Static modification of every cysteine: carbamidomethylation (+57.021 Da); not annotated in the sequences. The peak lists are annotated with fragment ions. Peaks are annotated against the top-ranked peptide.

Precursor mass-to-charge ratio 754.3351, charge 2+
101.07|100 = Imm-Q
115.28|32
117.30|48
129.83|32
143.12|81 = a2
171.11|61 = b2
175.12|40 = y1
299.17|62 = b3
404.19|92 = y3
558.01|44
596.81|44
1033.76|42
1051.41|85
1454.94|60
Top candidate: AVQSATDTNTDNDR (70%); alternatively something else (30%)

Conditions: Proteins were digested with trypsin. MS used: Q Exactive. Charge deconvolution was applied to those fragments whose charge was readable.